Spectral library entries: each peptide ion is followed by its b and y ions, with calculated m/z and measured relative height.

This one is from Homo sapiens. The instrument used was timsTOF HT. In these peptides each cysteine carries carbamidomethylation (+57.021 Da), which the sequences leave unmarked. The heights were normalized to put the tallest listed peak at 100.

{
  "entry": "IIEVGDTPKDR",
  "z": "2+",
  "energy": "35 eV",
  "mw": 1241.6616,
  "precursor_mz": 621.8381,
  "peak_list": [[227.175,41,"b2"],[290.146,19,"y2"],[356.218,34,"b3"],[455.286,16,"b4"],[512.308,10,"b5"],[515.294,29,"y4"],[616.341,39,"y5"],[627.335,11,"b6"],[728.383,25,"b7"],[731.368,8,"y6"],[788.390,100,"y7"],[887.458,20,"y8"],[1016.501,26,"y9"],[1068.557,7,"b10"],[1129.585,7,"y10"]]
}

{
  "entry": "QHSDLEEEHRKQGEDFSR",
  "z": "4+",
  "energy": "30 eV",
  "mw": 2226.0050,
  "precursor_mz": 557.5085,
  "peak_list": [[409.219,83,"y3"],[483.736,63,"y8^2+"],[524.246,43,"y4"],[553.231,100,"b9^2+"],[630.316,62,"y10^2+"],[653.289,28,"y5"],[694.837,62,"y11^2+"],[695.329,64,"b11^2+"],[710.310,54,"y6"],[759.358,84,"y12^2+"],[823.880,26,"y13^2+"],[839.353,34,"b7"],[937.935,23,"y15^2+"],[966.464,20,"y8"],[981.451,64,"y16^2+"]]
}

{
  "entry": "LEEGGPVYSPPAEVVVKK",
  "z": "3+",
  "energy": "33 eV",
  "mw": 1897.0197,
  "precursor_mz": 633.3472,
  "peak_list": [[243.134,39,"b2"],[275.208,19,"y2"],[372.177,23,"b3"],[374.276,47,"y3"],[473.345,52,"y4"],[483.803,100,"y9^2+"],[486.219,33,"b5"],[527.319,67,"y10^2+"],[572.413,24,"y5"],[583.272,30,"b6"],[682.341,28,"b7"],[701.456,32,"y6"],[763.932,31,"y15^2+"],[772.493,24,"y7"],[828.454,21,"y16^2+"],[845.404,19,"b8"],[869.545,25,"y8"],[892.975,32,"y17^2+"],[932.436,57,"b9"],[966.598,30,"y9"],[1053.630,28,"y10"],[1216.694,21,"y11"]]
}

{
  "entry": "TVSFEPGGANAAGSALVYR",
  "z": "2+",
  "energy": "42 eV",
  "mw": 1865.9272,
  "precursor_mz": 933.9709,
  "peak_list": [[288.155,63,"b3"],[437.251,45,"y3"],[550.335,92,"y4"],[564.266,100,"b5"],[661.319,59,"b6"],[765.425,74,"y7"],[836.462,70,"y8"],[846.399,45,"b9"],[907.500,51,"y9"],[1021.543,50,"y10"],[1149.601,76,"y12"],[1206.623,25,"y13"],[1303.675,56,"y14"],[1430.691,55,"b16"],[1529.759,61,"b17"],[1666.818,29,"y17"]]
}

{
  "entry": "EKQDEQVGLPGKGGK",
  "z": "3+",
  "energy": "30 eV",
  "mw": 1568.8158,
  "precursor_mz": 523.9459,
  "peak_list": [[543.325,91,"y6"],[630.273,87,"b5"],[656.409,88,"y7"],[713.430,57,"y8"],[758.332,100,"b6"],[914.421,59,"b8"]]
}

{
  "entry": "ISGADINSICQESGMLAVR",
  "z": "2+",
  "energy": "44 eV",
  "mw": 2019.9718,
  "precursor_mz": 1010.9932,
  "peak_list": [[258.145,47,"b3"],[274.187,49,"y2"],[345.224,46,"y3"],[444.209,18,"b5"],[458.309,48,"y4"],[557.293,14,"b6"],[646.370,20,"y6"],[733.403,39,"y7"],[758.368,30,"b8"],[871.452,100,"b9"],[990.504,54,"y9"],[1150.534,73,"y10"],[1350.650,23,"y12"]]
}

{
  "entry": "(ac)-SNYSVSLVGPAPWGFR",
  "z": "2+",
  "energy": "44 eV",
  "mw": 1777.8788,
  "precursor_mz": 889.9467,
  "peak_list": [[407.156,100,"b3"],[494.188,58,"b4"],[680.289,49,"b6"],[830.431,49,"y7"],[887.452,37,"y8"],[986.521,38,"y9"],[1186.637,28,"y11"]]
}

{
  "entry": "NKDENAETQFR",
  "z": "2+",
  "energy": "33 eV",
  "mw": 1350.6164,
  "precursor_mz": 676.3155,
  "peak_list": [[358.172,67,"b3"],[551.294,100,"y4"],[601.258,70,"b5"],[672.295,43,"b6"],[751.373,29,"y6"],[801.337,42,"b7"],[865.416,60,"y7"],[902.385,60,"b8"],[994.459,92,"y8"],[1030.444,41,"b9"],[1109.486,63,"y9"]]
}

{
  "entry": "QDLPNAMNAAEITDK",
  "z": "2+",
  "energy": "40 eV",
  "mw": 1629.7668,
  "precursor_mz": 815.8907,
  "peak_list": [[244.093,91,"b2"],[357.177,100,"b3"],[363.187,79,"y3"],[476.271,45,"y4"],[568.273,40,"b5"],[605.314,62,"y5"],[676.351,33,"y6"],[747.388,58,"y7"],[861.431,52,"y8"],[992.472,56,"y9"],[1026.467,54,"b10"],[1177.552,28,"y11"],[1274.604,56,"y12"]]
}

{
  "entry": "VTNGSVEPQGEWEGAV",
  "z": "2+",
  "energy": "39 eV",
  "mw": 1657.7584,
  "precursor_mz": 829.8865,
  "peak_list": [[372.188,43,"b4"],[375.187,78,"y4"],[459.220,27,"b5"],[558.288,32,"b6"],[561.267,15,"y5"],[687.331,100,"b7"],[747.331,37,"y7"],[912.442,63,"b9"],[972.442,53,"y9"],[1098.506,23,"b11"],[1101.485,30,"y10"],[1284.585,20,"b12"],[1413.628,17,"b13"]]
}

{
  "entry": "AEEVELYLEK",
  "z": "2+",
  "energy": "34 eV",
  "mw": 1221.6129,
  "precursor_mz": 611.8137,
  "peak_list": [[330.130,100,"b3"],[389.239,34,"y3"],[552.303,25,"y4"],[665.387,34,"y5"],[794.429,31,"y6"],[893.498,87,"y7"],[1022.540,34,"y8"]]
}

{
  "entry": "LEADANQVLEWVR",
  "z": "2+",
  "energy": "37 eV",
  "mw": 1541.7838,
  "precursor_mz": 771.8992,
  "peak_list": [[243.134,17,"b2"],[274.187,100,"y2"],[314.171,40,"b3"],[429.198,30,"b4"],[460.267,42,"y3"],[500.235,27,"b5"],[589.309,47,"y4"],[614.278,30,"b6"],[702.393,94,"y5"],[742.337,72,"b7"],[801.462,86,"y6"],[841.405,42,"b8"],[929.520,50,"y7"],[954.489,24,"b9"],[1043.563,57,"y8"],[1083.532,31,"b10"],[1114.600,19,"y9"],[1229.627,40,"y10"],[1269.611,61,"b11"],[1300.664,51,"y11"],[1429.707,35,"y12"]]
}